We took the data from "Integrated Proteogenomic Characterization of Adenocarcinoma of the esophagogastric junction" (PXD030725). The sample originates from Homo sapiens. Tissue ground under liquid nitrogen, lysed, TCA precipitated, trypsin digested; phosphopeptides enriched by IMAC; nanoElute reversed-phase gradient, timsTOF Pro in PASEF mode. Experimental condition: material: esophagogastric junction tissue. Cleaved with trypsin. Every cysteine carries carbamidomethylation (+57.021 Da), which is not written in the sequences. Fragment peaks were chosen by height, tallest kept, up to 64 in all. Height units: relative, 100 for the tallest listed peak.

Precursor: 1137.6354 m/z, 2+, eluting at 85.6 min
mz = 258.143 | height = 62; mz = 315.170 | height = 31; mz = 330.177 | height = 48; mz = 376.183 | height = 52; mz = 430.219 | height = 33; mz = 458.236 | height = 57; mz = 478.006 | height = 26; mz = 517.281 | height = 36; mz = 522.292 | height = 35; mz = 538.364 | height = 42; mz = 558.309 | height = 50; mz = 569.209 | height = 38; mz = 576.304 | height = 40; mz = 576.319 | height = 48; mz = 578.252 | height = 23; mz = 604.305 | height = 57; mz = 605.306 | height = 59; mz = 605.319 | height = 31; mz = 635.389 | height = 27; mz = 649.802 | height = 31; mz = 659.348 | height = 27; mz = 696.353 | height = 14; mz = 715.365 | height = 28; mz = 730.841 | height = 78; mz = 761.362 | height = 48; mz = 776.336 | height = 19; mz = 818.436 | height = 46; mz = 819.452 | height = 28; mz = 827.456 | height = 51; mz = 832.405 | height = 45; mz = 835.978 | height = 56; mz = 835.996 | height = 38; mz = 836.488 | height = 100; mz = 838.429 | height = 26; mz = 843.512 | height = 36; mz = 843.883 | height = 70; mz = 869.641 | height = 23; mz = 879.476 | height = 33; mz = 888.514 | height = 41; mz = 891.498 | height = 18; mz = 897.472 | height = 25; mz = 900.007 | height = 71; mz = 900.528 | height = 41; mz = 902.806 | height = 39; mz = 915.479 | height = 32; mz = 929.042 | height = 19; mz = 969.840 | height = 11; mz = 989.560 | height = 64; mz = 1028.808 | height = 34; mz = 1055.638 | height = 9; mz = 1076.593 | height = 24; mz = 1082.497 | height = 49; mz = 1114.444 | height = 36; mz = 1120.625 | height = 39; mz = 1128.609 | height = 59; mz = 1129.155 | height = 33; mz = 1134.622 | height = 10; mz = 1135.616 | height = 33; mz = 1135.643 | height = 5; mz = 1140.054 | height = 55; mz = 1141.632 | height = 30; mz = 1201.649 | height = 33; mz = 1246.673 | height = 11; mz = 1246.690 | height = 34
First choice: SLFAGQPLTILGSTGPVLVFEK
Assignment confidence: strong
Also possible: none
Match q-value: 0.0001
Protein: Sodium bicarbonate cotransporter 3 (SLC4A7, Q9Y6M7)
Organism: Homo sapiens
Observed mass: 2273.256 Da
Termini: one end was not made by the enzyme
Fragment matches:
y_2-H2O: 258.143
b_3-H2O: 330.177
int VFE: 376.183
b_5-H2O: 458.236
y_4: 522.292
y_11-H2O(2+): 558.309
b_6: 604.305
y_5: 635.389
y_16-NH3(2+): 827.456
y_16(2+): 835.996
y_8: 888.514
y_17-NH3(2+): 891.498
b_9-H2O: 897.472
y_17(2+): 900.007
b_9: 915.479
y_9: 989.560
y_10: 1076.593
prec-H2O(2+): 1128.609
y_12: 1246.690